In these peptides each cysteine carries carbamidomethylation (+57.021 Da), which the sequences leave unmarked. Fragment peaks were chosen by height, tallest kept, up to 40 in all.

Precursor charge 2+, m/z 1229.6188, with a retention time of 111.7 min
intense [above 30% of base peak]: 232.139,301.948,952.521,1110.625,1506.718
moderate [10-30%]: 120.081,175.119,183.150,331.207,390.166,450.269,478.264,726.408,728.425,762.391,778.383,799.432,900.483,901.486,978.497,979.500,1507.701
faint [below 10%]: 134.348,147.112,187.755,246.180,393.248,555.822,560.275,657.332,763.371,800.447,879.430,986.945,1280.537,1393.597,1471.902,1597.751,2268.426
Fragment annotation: 120.081 -> F immonium; 147.112 -> y1; 246.180 -> y2; 390.166 -> internal PEY; 393.248 -> y3; 450.269 -> y4; 726.408 -> y6; 762.391 -> b6; 952.521 -> y8; 1280.537 -> b10; 1393.597 -> b11; 1506.718 -> b12
Ranking:
1) RVFIMDNCEDIIPEYLGFVK: 90%
Elemental formula: C112H172N26O32S2
Precursor mass error: +6.4 ppm
Share of listed intensity explained: 32%
Bond coverage: 9 of 19
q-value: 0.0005
Neutral mass: 2457.223 Da
Residues the ladder does not order: R1-D6, N7-D10, P13-E14, Y15-L16

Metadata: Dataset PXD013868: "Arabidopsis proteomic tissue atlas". This one is from Arabidopsis thaliana. Sample conditions: strain: Columbia-0; genotype: wild type. Digestion was done with trypsin. Instrument: Q Exactive HF, HCD.